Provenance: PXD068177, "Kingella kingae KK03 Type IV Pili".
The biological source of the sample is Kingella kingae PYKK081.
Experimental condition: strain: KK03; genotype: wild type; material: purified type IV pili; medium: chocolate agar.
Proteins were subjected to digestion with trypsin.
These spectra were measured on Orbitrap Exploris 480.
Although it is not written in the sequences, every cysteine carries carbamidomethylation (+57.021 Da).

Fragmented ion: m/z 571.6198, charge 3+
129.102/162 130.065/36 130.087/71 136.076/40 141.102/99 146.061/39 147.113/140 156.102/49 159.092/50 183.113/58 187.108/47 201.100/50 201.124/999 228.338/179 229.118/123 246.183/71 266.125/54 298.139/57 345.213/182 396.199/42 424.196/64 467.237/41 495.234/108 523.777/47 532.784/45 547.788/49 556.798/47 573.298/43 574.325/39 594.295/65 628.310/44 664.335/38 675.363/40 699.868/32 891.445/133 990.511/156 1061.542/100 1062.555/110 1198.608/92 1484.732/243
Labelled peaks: 129.102 (y1-18) | 130.087 (y1-17) | 147.113 (y1) | 201.124 (a2) | 229.118 (b2) | 246.183 (y2) | 266.125 (int. AGH) | 298.139 (b3-18) | 574.325 (y5) | 628.310 (y12^2) | 675.363 (y6) | 891.445 (y8) | 990.511 (y9) | 1061.542 (y10) | 1062.555 (y10 M+1) | 1198.608 (y11) | 1484.732 (y15)
Match: DISAAGHAVTDTAQEVK (very high)
Modified residues: none
Theoretical neutral mass: 1711.8377 Da
Error: -0.1 ppm
Matched intensity: 65%
Cleavages seen: 10 of 16
From protein: Entericidin B membrane lipoprotein (NCTC10529_02022, A0AAX2J687)
Protein positions: 27-43
Organism: Kingella kingae
Neutral mass: 1711.838 Da
Stretches of unproven order: D1-I2, S3-A5, T10-D11, A13-E15